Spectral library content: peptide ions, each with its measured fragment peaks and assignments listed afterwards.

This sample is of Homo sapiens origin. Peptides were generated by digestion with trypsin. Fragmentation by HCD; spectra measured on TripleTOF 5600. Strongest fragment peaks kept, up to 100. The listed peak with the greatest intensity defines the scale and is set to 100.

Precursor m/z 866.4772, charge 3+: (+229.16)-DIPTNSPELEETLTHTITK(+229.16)
110.064	3	?
110.071	39	Imm-H
120.081	5	?
136.076	9	?
167.093	4	?
169.134	3	?
173.150	3	?
175.119	5	?
175.157	7	?
178.322	8	?
178.341	24	?
185.093	6	?
186.153	4	?
187.144	5	?
188.160	13	?
193.110	3	?
195.088	6	?
197.128	3	?
199.108	12	?
211.121	4	?
213.087	6	?
215.140	12	?
225.124	3	?
227.103	24	?
229.167	4	?
230.171	100	intact tag
231.097	4	?
239.114	16	?
241.082	3	?
243.135	8	?
248.181	22	?
259.093	4	?
273.213	10	?
287.193	4	y3-NH3++
290.160	3	?
295.144	3	PTN-H2O internal
296.132	3	?
303.225	4	?
313.152	4	PTN internal
314.136	4	SPE internal
315.262	4	?
319.692	4	?
331.219	16	?
340.188	6	PEL internal
342.131	4	?
343.255	3	?
345.198	76	b1
376.277	35	y1
382.174	4	?
400.182	5	PTNS internal
409.214	3	?
420.229	9	?
427.218	3	SPEL internal
429.231	5	?
430.287	21	a2
435.235	4	?
455.251	4	?
456.339	3	?
457.283	4	?
458.282	52	b2
466.289	8	?
469.236	4	?
473.257	15	?
477.325	36	y2
494.282	20	?
555.334	6	b3
569.422	4	?
576.359	5	?
579.369	5	?
590.409	15	y3
607.368	14	?
613.337	5	?
620.324	9	?
626.284	3	PTNSPE internal
638.370	4	b4-H2O
656.383	13	b4
673.417	17	?
691.457	22	y4
701.435	5	?
708.411	8	?
733.406	8	?
735.426	3	?
736.408	42	?
742.429	7	?
770.448	41	?
772.435	3	?
810.508	4	y5-H2O
821.501	4	?
828.512	11	y5
829.472	10	?
833.476	4	?
839.446	10	b6-H2O
840.437	5	b6-NH3
849.491	19	?
857.456	24	b6
929.565	3	y6
962.586	3	?
1055.558	4	a8
1066.539	4	?
1083.550	14	b8
Confidence: near certain

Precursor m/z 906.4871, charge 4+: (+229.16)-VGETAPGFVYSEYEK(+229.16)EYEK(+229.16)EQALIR
110.071	8	?
120.072	2	?
120.081	41	Imm-F
136.076	22	Imm-Y
141.102	3	AP-CO internal
146.127	3	?
147.125	2	?
155.082	18	PG internal
155.126	2	?
156.123	6	?
158.092	3	y1-NH3
169.098	3	AP internal
173.150	11	?
175.119	23	y1
176.160	2	?
178.326	9	?
178.346	6	?
186.153	10	?
187.072	4	GE internal
188.159	4	?
201.106	3	?
211.144	4	?
213.088	4	?
217.083	3	SE internal
219.149	3	?
226.118	2	APG internal
229.168	5	?
230.171	100	intact tag
235.144	3	?
248.181	15	?
270.109	5	GET-H2O internal
272.173	3	?
274.156	8	?
284.125	4	?
288.120	4	GET internal
301.245	12	a1
302.151	13	PGF internal
313.246	3	?
317.203	2	?
329.240	15	b1
359.214	3	?
373.226	5	?
376.278	9	?
386.262	11	b2
399.152	3	?
401.224	3	?
401.287	3	y3
442.323	2	?
472.325	5	y4
487.311	14	a3
515.306	31	b3
516.833	3	?
520.666	3	?
536.783	3	?
539.338	3	?
543.845	3	y7++
544.347	4	y7++ isotope
550.784	3	?
566.363	3	?
572.331	6	?
588.360	10	a4
598.344	9	b4-H2O
600.387	7	y5
615.364	6	?
616.355	36	b4
643.364	3	?
656.824	3	?
659.396	15	a5
664.369	3	?
669.383	6	b5-H2O
685.341	3	?
687.393	39	b5
694.376	2	?
729.431	3	y6
739.374	4	?
744.976	3	?
747.437	3	?
779.413	3	EYEK(+229.16) internal
780.488	4	?
800.400	3	?
813.479	4	?
815.451	3	?
841.468	26	b7
863.493	3	?
867.468	2	?
903.466	3	?
920.493	2	?
932.546	2	?
933.555	3	?
960.542	13	a8
988.539	12	b8
993.594	2	?
1086.678	4	y7
1087.647	5	?
1100.552	3	?
1378.796	3	y9
1379.780	2	?
1391.751	2	y18++
1654.878	2	?
1656.881	2	?
Confidence: near certain

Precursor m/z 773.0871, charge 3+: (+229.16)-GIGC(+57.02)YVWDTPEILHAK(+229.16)
110.071	41	Imm-H
115.087	2	?
120.081	13	?
132.081	3	?
133.043	4	Imm-C(cam)
136.065	2	?
136.076	37	Imm-Y
155.082	5	?
159.092	36	Imm-W
171.113	2	IG internal
173.150	6	?
175.119	13	?
175.156	3	?
176.159	4	?
178.328	10	?
178.347	3	?
181.110	2	HA-CO internal
185.091	2	?
186.153	7	?
187.087	3	?
188.160	9	?
197.128	3	?
199.108	17	TP internal
209.104	7	HA internal
223.157	3	LH-CO internal
227.103	37	PE internal
227.127	3	?
229.168	4	?
230.170	100	intact tag
234.124	2	?
248.181	48	?
251.151	8	LH internal
259.197	3	a1
273.212	3	?
285.088	9	?
287.192	15	b1
292.196	3	?
292.691	13	y3++
301.244	3	?
302.114	7	WD internal
313.246	4	?
315.261	6	?
328.152	7	TPE internal
329.239	3	?
340.187	12	PEI internal
343.255	8	?
344.214	3	?
345.197	9	?
361.214	3	?
368.126	3	?
372.281	13	a2
375.274	3	?
376.277	52	y1
386.259	3	?
400.277	18	b2
403.164	2	WDT internal
429.250	2	?
429.306	3	a3
446.310	5	?
447.314	64	y2
457.298	20	b3
458.286	5	?
474.324	6	?
515.301	3	?
519.809	3	?
526.320	15	?
533.277	4	?
548.277	3	?
562.350	4	?
584.373	39	y3
589.332	28	a4
594.359	2	?
616.327	5	?
617.328	63	b4
621.352	3	?
657.909	3	?
660.362	11	?
661.377	3	?
688.400	3	?
689.382	8	?
692.376	4	?
697.454	13	y4
751.388	5	?
752.396	44	a5
779.397	5	?
780.391	58	b5
806.419	3	?
810.545	3	y5
851.463	22	a6
878.466	4	?
879.459	38	b6
1036.628	4	y7
1037.581	3	?
1038.562	3	?
1051.500	4	?
1065.536	5	b7
1137.659	2	?
1180.562	21	b8
1263.600	3	b9-H2O
1281.618	4	b9
Confidence: near certain